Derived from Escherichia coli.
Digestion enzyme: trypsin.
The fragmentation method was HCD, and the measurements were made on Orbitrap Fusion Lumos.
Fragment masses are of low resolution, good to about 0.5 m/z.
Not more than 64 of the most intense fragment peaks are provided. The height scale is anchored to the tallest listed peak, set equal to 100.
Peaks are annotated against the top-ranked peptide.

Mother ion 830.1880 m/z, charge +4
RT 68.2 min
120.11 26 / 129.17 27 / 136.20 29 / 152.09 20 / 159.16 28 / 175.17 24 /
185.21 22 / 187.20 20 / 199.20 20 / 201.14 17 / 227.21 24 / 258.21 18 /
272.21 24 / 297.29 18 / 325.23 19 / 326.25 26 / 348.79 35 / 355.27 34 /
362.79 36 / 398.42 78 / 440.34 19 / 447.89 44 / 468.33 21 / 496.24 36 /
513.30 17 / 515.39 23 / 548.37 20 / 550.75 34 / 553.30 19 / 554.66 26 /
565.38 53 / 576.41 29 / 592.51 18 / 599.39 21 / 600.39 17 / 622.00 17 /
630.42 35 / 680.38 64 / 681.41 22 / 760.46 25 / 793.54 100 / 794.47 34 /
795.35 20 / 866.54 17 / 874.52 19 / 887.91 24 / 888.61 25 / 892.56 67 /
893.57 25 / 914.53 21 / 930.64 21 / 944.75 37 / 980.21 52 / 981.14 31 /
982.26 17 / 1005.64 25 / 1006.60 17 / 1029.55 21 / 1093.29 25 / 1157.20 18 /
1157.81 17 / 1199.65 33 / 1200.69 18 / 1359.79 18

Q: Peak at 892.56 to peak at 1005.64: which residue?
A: Delta = 113.08; match: leucine or isoleucine (L/I) (residue mass 113.08).

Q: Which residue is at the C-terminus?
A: The residue is arginine (R).

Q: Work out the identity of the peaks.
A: y1 +R 175.17, y4 +NIY 565.38, y5 +D 680.38, y6 +I 793.54, y7 +V 892.56, y8 +L 1005.64, y11 +PEQ 1359.79, b2 +DA 187.20, b5(2+) +DKL 272.21, b8 +FHS 914.53, b9 +D 1029.55, b10(2+) +A 550.75, b11 +V 1199.65, b16(2+) 887.91, b17(2+) +I 944.75, b17(3+) 630.42, b18(2+) +A 980.21, b20(2+) +PE 1093.29, b21(2+) +Q 1157.20, y4-NH3 548.37, y7-H2O 874.52, a2 159.16, b9(2+) or a5 515.39, Imm-F 120.11, Imm-Y 136.20, y5 iso1 681.41, y6 iso1 794.47, y7 iso1 893.57, y8 iso1 1006.60, b11 iso1 1200.69

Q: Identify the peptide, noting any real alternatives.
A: DADKLFHSDAVPIDHLIAPEQLVIDNIYR, high, 99%

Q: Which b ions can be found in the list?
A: b2, b5, b8, b9, b10, b11, b16, b17, b18, b20 and b21.

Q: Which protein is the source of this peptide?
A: Trk system potassium uptake protein TrkA (trkA, P0AGJ0), residues 107 to 135.